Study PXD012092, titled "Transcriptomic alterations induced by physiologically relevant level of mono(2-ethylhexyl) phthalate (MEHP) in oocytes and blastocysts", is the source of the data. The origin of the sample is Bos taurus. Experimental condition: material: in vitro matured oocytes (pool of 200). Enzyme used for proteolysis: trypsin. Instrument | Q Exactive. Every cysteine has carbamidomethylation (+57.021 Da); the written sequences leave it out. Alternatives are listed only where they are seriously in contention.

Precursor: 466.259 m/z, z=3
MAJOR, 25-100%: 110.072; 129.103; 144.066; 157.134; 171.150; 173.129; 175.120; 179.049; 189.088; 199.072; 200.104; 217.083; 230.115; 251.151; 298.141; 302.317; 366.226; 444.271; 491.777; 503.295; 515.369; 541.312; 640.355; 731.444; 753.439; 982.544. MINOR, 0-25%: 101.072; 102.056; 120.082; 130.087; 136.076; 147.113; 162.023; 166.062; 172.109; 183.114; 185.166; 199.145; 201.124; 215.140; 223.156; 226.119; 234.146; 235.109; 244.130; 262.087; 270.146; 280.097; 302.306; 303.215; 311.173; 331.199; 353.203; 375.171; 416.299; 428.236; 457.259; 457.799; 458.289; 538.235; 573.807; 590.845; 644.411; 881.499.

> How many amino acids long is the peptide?
Peptide length = 12 residues.

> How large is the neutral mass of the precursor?
Applying (m/z − 1.00728) × 3 yields 1395.755 Da.

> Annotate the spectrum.
175.120: y1, 503.295: y4, 640.355: y5, 753.439: y6, 881.499: y7, 982.544: y8, 491.777: y8(2+), 541.312: y9(2+), 590.845: y10(2+), 217.083: b2, 199.072: b2-H2O, 298.141: b3-H2O, 189.088: a2, 101.072: imm(Q), 110.072: imm(H)

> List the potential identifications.
DTVVTQLHSQIR
Est. probability: 0.99
Other contenders: -

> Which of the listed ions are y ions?
y1, y4, y5, y6, y7, y8, y9 and y10.

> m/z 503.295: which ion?
m/z 503.295 is labelled y4, which refers to the last 4 residues (SQIR), charge 1+.

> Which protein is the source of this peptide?
TSC complex subunit 1 (TSC1, A0AAA9SWW0), residues 766 to 777.

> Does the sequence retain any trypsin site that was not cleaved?
No site was missed.